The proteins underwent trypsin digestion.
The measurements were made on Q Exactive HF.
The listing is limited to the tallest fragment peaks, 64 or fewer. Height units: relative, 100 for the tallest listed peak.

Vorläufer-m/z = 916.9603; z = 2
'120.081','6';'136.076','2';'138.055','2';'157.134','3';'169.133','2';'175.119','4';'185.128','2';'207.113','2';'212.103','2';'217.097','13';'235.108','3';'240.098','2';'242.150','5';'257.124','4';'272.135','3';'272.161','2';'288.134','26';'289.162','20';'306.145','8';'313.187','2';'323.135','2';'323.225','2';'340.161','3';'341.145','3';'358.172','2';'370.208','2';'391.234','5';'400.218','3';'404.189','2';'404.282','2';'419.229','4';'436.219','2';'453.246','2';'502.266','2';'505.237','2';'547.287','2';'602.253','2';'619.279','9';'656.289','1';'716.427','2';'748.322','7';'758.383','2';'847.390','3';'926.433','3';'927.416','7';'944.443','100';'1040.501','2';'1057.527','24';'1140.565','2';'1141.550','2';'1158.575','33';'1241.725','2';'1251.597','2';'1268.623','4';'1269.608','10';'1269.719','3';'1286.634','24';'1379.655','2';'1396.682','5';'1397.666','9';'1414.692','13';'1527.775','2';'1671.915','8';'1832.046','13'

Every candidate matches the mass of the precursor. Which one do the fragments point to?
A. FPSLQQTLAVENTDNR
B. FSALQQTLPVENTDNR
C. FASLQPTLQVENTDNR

The answer is FSALQQTLPVENTDNR, option B. In terms of matched b and y ions, the counts are 7 for A, 17 for B and 13 for C.

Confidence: firm
Fragment assignments:
m/z 120.081: Imm-F
m/z 157.134: internal AL-CO
m/z 175.119: y1
m/z 185.128: internal AL
m/z 207.113: a2
m/z 217.097: b2-H2O
m/z 235.108: b2
m/z 242.150: internal LQ
m/z 257.124: internal QQ
m/z 272.135: y2-NH3
m/z 272.161: internal SAL
m/z 288.134: b3-H2O
m/z 289.162: y2
m/z 306.145: b3
m/z 313.187: internal ALQ
m/z 340.161: internal QQT-H2O
m/z 358.172: internal QQT
m/z 370.208: internal LQQ
m/z 391.234: a4
m/z 400.218: internal SALQ
m/z 404.189: y3
m/z 419.229: b4
m/z 505.237: y4
m/z 547.287: b5
m/z 602.253: y5-NH3
m/z 619.279: y5
m/z 656.289: internal PVENTD
m/z 748.322: y6
m/z 758.383: b7-H2O
m/z 847.390: y7
m/z 926.433: y8-H2O
m/z 927.416: y8-NH3
m/z 944.443: y8
m/z 1040.501: y9-NH3
m/z 1057.527: y9
m/z 1140.565: y10-H2O
m/z 1141.550: y10-NH3
m/z 1158.575: y10
m/z 1268.623: y11-H2O
m/z 1269.608: y11-NH3
m/z 1286.634: y11
m/z 1396.682: y12-H2O
m/z 1397.666: y12-NH3
m/z 1414.692: y12
m/z 1527.775: y13